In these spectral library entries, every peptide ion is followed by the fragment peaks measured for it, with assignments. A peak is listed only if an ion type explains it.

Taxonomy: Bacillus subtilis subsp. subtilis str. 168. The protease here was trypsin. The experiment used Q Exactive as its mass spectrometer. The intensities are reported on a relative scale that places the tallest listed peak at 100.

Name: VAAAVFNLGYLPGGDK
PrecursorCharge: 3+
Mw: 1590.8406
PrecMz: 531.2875
ms2:
- [120.081, 48, "immonium F"]
- [129.103, 16, "y1-H2O"]
- [130.086, 8, "y1-NH3"]
- [136.076, 45, "immonium Y"]
- [143.118, 20, "a2"]
- [147.113, 7, "y1"]
- [155.082, 5, "int(PG)"]
- [171.113, 22, "b2"]
- [193.097, 2, "int(GY-CO)"]
- [212.103, 5, "int(PGG)"]
- [214.119, 7, "int(AAA)"]
- [221.092, 4, "int(GY)"]
- [228.133, 3, "int(NL)"]
- [242.151, 13, "b3"]
- [262.118, 9, "int(FN)"]
- [268.164, 6, "int(LPG)"]
- [285.192, 6, "a4"]
- [313.186, 16, "b4"]
- [319.162, 4, "y3"]
- [327.130, 17, "int(PGGD)"]
- [361.186, 4, "int(VFN)"]
- [376.182, 7, "y4"]
- [412.257, 6, "b5"]
- [455.225, 8, "y5-H2O"]
- [473.236, 100, "y5"]
- [568.308, 3, "y6-H2O"]
- [586.319, 15, "y6"]
- [656.339, 3, "b7-NH3"]
- [673.372, 6, "b7"]
- [806.400, 26, "y8"]
Est. probability: 0.99